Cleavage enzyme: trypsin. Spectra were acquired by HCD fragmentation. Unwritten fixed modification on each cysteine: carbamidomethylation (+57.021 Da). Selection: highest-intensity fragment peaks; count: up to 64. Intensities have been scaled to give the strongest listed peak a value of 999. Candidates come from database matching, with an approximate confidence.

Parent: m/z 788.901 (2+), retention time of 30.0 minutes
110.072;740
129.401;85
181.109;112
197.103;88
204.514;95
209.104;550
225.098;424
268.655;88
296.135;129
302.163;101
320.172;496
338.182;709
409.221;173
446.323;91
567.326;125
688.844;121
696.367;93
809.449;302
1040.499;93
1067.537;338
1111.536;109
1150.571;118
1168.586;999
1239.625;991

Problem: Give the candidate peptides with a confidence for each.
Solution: {"ISHATEELETYRK": "99%"}

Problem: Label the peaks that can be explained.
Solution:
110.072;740 imm. H
129.401;85 ?
181.109;112 internal-HA-CO
197.103;88 internal-SH-CO
204.514;95 ?
209.104;550 internal-HA
225.098;424 internal-SH
268.655;88 ?
296.135;129 internal-SHA
302.163;101 ?
320.172;496 b_3-H2O
338.182;709 b_3
409.221;173 b_4
446.323;91 ?
567.326;125 y_4
688.844;121 y_11(2+)
696.367;93 y_5
809.449;302 y_6
1040.499;93 ?
1067.537;338 y_8
1111.536;109 b_10
1150.571;118 y_9-H2O
1168.586;999 y_9
1239.625;991 y_10

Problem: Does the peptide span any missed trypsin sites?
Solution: 1 in total, after R12.

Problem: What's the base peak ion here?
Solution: The peak at m/z 1168.586 is assigned to y_9, which represents the last 9 residues (TEELETYRK), charge 1+.

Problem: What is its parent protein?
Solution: Melanoma inhibitory activity protein 2 (MIA2, Q96PC5, Homo sapiens), residues 1029 to 1041; number of other genes with the same peptide: 2.